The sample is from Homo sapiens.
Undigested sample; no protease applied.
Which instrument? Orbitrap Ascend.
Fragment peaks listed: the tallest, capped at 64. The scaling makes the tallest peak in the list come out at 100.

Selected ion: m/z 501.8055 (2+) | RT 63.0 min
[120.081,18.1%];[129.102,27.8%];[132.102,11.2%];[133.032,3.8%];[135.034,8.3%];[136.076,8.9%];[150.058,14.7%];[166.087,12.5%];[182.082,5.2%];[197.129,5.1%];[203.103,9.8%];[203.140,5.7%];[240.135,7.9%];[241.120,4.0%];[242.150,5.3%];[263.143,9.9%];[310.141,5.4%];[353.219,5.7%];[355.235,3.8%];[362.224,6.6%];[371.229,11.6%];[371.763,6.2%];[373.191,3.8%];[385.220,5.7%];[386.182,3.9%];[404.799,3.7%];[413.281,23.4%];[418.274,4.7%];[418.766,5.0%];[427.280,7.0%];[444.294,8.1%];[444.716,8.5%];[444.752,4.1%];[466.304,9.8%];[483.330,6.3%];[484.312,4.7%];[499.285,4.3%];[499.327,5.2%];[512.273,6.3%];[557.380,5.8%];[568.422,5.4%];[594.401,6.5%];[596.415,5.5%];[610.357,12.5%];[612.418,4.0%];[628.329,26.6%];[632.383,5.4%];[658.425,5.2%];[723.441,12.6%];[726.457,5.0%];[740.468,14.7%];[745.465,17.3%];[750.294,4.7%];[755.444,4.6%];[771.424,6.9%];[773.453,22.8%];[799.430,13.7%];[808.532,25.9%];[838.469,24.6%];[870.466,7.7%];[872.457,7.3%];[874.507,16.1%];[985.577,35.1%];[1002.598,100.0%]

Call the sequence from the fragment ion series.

Given a precursor m/z of 501.8055 and a charge of 2+, the neutral mass equals 1001.596 Da.

The y-ion series, read from the C-terminus, with a start of 19.018 (water plus a proton):
y1 150.058: +131.040 = M
y2 263.143: +113.085 = L/I
y? 632.383: +369.240 = a stretch that the mass alone does not identify
y? 745.465: +113.082 = L/I
y? 874.507: +129.042 = E
Last y ion to whole peptide (MH+): 128.10 = K

The b series goes from the N-terminus, and its starting value is a proton (1.007):
b? 371.229: +370.222 = a stretch that the mass alone does not identify
b? 499.327: +128.098 = K
b? 740.468: +241.141 = perhaps L/I + Q (order unknown)
End of the b ladder to MH+ - H2O: 244.13 = perhaps F + P, or L/I + M (order unknown)

Sequence with mass gaps: KELK{241.141}LM. Any L could be I.

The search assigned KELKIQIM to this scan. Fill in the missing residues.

241.141: IQ, 241.143 by calculation
Peptide mass: 1001.594 Da (calculated).

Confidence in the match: confident, 99%
Matched peaks:
mz,ion
1002.598,prec
745.465,y6
874.507,y7
150.058,y1
740.468,b6
723.441,b6-NH3
371.229,b3
263.143,y2
240.135,b2-H2O
427.280,b7 2+
362.224,b6-NH3 2+
594.401,b5-H2O
483.330,int. LKIQ
353.219,b3-H2O
632.383,y5
499.327,b4
418.766,b7-NH3 2+
418.274,b7-H2O 2+
484.312,int. ELKI
241.120,b2-NH3
355.235,int. IQI
373.191,y3-H2O